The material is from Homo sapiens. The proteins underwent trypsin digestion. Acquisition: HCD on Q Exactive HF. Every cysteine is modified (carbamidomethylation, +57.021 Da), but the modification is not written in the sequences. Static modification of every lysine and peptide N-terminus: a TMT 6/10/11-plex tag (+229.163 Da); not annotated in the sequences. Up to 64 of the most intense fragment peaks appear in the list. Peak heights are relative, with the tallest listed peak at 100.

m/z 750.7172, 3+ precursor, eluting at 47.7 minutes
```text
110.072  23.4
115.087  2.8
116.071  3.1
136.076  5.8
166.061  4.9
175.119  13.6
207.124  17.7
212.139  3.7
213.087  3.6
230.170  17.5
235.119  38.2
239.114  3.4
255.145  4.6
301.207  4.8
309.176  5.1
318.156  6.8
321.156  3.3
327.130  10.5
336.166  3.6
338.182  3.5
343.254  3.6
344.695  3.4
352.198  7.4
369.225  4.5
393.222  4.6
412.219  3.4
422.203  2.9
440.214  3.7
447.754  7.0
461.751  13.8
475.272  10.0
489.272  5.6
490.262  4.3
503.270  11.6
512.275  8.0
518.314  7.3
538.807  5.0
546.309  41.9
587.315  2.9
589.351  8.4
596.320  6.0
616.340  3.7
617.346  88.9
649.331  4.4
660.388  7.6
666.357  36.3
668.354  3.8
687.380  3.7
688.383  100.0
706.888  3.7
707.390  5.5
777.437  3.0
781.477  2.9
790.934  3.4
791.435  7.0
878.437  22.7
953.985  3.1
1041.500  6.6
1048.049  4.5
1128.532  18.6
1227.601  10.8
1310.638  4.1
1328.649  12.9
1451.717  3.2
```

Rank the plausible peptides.
ASSAAAPHTVSYPDNLTYR
Estimated probability: 99%

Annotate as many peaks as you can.
110.072 -> imm H, 136.076 -> imm Y, 175.119 -> y1, 207.124 -> internal PH-CO, 213.087 -> internal PD, 230.170 -> intact tag, 235.119 -> internal PH, 239.114 -> internal HT, 301.207 -> b1, 318.156 -> internal PHT-H2O, 321.156 -> y2-NH3, 327.130 -> internal PDN, 336.166 -> internal PHT, 338.182 -> y2, 422.203 -> y3-NH3, 440.214 -> internal PDNL, 461.751 -> b8²⁺, 475.272 -> b3, 503.270 -> b9-H2O²⁺, 512.275 -> b9²⁺, 518.314 -> a4, 546.309 -> b4, 589.351 -> a5, 596.320 -> b11-H2O²⁺, 617.346 -> b5, 649.331 -> y5-NH3, 660.388 -> a6, 666.357 -> y5, 688.383 -> b6, 878.437 -> y7, 1041.500 -> y8, 1128.532 -> y9, 1227.601 -> y10, 1310.638 -> y11-H2O, 1328.649 -> y11

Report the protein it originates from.
Diacylglycerol O-acyltransferase 1 (DGAT1, O75907), residues 232 to 250.

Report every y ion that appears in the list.
y1, y2, y5, y7, y8, y9, y10 and y11.

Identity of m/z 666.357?
Ion: y5. m/z: 666.357. Corresponds to the last 5 residues (NLTYR), charge 1+.

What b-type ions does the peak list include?
b1, b3, b4, b5, b6, b8 and b9.